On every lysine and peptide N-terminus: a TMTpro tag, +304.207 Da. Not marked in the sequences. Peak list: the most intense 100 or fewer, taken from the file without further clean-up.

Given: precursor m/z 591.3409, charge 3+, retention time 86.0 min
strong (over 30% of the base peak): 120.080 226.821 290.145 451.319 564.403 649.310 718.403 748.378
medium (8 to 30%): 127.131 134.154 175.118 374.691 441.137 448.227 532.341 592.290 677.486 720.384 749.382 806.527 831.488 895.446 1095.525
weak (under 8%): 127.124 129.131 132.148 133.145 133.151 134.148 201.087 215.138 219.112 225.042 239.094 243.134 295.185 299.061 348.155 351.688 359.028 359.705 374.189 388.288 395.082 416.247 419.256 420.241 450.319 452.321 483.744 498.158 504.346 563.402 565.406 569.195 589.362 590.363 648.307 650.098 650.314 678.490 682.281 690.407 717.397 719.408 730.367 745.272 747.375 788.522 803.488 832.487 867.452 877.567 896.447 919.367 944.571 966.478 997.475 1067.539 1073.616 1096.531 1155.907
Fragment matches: 120.080 -> imm F | 127.124 -> tag reporter | 127.131 -> tag reporter | 129.131 -> tag reporter | 132.148 -> tag reporter | 133.145 -> tag reporter | 133.151 -> tag reporter | 134.148 -> tag reporter | 134.154 -> tag reporter | 201.087 -> int(AE) | 215.138 -> int(EL-CO) | 219.112 -> int(FA) | 243.134 -> int(EL) | 348.155 -> int(FAE) | 420.241 -> b1 | 451.319 -> y1 | 452.321 -> y1 isotope | 564.403 -> y2 | 565.406 -> y2 isotope | 649.310 -> b4 | 650.314 -> b4 isotope | 677.486 -> y3 | 678.490 -> y3 isotope | 720.384 -> a5 | 730.367 -> b5-H2O | 748.378 -> b5 | 749.382 -> b5 isotope | 788.522 -> y4-H2O | 806.527 -> y4 | 867.452 -> a6 | 877.567 -> y5 | 895.446 -> b6 | 896.447 -> b6 isotope | 966.478 -> b7 | 1095.525 -> b8 | 1096.531 -> b8 isotope
ID: DGDGVFAELLK [high, 99%]
Modifications: only the fixed ones; Chemical formula: C68[13C]14H132N14[15N]4O24; Calculated monoisotopic mass: 1771.0013 Da; Cleavages seen: 8 of 10; Protein: Putative Purine nucleoside phosphorylase (Bd0140, Q6MRE7); Taxon: Bdellovibrio bacteriovorus; Residues whose order the peaks leave open: G2-G4

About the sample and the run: Material from Bdellovibrio bacteriovorus HD100 was analysed. Sample conditions: strain: HD100 and K-12 MG1655; material: cell pellet; genotype: wild type; medium: Ca/HEPES buffer. enzyme=trypsin. The data come from Orbitrap Fusion Lumos.